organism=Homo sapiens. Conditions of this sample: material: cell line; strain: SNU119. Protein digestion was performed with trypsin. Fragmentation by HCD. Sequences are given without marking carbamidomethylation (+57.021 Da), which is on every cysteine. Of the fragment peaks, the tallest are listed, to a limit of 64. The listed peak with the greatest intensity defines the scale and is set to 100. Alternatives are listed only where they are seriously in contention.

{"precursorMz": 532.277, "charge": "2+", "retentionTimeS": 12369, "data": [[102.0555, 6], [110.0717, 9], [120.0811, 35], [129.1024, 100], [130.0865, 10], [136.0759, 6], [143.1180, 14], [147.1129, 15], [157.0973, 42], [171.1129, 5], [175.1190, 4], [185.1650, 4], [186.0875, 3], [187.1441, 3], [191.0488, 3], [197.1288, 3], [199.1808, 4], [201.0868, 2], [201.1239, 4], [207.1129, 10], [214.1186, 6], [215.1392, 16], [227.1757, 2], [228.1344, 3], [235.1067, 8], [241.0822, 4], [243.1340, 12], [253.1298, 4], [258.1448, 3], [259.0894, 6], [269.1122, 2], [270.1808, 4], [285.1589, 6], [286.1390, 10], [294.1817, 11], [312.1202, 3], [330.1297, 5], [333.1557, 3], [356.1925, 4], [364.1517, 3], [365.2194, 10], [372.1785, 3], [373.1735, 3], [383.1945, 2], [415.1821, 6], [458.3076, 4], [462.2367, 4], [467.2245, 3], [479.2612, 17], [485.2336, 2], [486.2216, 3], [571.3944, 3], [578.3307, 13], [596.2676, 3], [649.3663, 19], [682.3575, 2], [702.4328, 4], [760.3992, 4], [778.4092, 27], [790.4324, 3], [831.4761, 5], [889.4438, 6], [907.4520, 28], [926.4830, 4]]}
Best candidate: [Carbamyl]-IEEAVNAFK
ID confidence: 0.99
Formula: C47H74N12O16
Monoisotopic mass: 1062.5346 Da
Protein: Aspartyl/asparaginyl beta-hydroxylase (ASPH, Q12797)
Protein's organism: Homo sapiens
Observed mass: 1062.539 Da
Identified fragments:
immonium E 102.0555
immonium F 120.0811
a1 129.1024
y1-NH3 130.0865
int(AV-CO) 143.1180
y1 147.1129
b1 157.0973
int(AV) 171.1129
int(NA) 186.0875
int(EA) 201.0868
int(VN) 214.1186
a2 258.1448
b2 286.1390
y2 294.1817
int(EEA-H2O) 312.1202
int(EEA) 330.1297
int(NAF) 333.1557
int(AVNA) 356.1925
y3 365.2194
b3 415.1821
y4-NH3 462.2367
y4 479.2612
b4 486.2216
y5 578.3307
y6 649.3663
y7-H2O 760.3992
y7 778.4092
y8-H2O 889.4438
y8 907.4520